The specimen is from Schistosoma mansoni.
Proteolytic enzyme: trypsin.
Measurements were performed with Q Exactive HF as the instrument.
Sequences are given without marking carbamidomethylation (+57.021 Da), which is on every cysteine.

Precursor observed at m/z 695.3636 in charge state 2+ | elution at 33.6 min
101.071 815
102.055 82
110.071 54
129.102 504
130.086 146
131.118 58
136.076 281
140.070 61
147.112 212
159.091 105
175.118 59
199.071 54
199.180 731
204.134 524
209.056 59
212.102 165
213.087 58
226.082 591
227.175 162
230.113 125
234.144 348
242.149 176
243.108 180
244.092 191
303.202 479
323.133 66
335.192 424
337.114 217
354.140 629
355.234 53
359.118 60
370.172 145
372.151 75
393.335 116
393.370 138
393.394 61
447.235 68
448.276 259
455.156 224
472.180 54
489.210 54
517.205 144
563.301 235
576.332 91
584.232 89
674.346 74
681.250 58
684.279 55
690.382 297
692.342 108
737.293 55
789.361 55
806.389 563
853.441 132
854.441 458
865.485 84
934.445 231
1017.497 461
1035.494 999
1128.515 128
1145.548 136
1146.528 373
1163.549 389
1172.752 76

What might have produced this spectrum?
LLQTQNEDLTSK, almost certain

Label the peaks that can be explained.
mz,ion
101.071,imm(Q)
102.055,imm(E)
129.102,y1-H2O
130.086,y1-NH3
147.112,y1
199.180,a2
212.102,int(QT-H2O)
227.175,b2
230.113,int(QT)
234.144,y2
242.149,int(LQ)
243.108,int(QN)
335.192,y3
355.234,b3
359.118,int(NED)
448.276,y4
563.301,y5
692.342,y6
789.361,y7-NH3
806.389,y7
934.445,y8
1035.494,y9
1145.548,y10-H2O
1146.528,y10-NH3
1163.549,y10
Probably co-isolated: ENQYYNSSVVGK, charge 2, m/z 694.33; its peaks: y2 204.134, b2 244.092, y3 303.202, b3 372.151, y6 576.332, y8 853.441